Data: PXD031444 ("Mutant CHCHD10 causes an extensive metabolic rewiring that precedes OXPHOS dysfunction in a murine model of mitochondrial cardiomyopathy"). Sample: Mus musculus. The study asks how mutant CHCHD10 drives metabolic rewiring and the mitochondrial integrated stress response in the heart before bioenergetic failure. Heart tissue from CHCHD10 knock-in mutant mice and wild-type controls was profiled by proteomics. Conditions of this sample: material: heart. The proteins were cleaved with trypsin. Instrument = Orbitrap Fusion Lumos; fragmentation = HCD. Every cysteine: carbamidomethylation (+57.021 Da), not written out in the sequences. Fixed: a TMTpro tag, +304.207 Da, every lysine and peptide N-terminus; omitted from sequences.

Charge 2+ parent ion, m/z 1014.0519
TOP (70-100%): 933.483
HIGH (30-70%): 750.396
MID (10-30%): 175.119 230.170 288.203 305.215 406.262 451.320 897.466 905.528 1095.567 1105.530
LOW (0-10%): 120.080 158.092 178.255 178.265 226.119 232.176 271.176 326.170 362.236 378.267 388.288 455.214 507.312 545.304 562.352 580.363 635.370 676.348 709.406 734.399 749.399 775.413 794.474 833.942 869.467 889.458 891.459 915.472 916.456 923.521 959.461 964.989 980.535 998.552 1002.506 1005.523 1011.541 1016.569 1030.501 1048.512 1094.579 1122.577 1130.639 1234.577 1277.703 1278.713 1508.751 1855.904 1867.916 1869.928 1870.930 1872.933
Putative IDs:
#1 TTQDFPQPVEEK - secure
Modifications: only the fixed ones
Elemental formula: C78[13C]14H145N17[15N]4O29
Calculated monoisotopic mass: 2026.0868 Da
Explained intensity: 37%
Source protein: Ubiquinol-cytochrome c reductase complex assembly factor 1 (Uqcc1, Q9CWU6)
Position in protein: 74-85
Peptide ends: one end was not made by the enzyme
Residues the ladder does not order: P6-Q7, P8-V9
Marked peaks: 120.08 = imm. F, 305.22 = tag ion, 326.17 = internal-PVE, 378.27 = a(1), 406.26 = b(1), 451.32 = y(1), 455.21 = internal-PVEE, 507.31 = b(2), 562.35 = y(2)-H2O, 580.36 = y(2), 635.37 = b(3), 709.41 = y(3), 750.40 = b(4), 869.47 = a(5), 897.47 = b(5), 905.53 = y(5), 1094.58 = a(7), 1122.58 = b(7), 1130.64 = y(7), 1277.70 = y(8), 1278.71 = y(8) 13C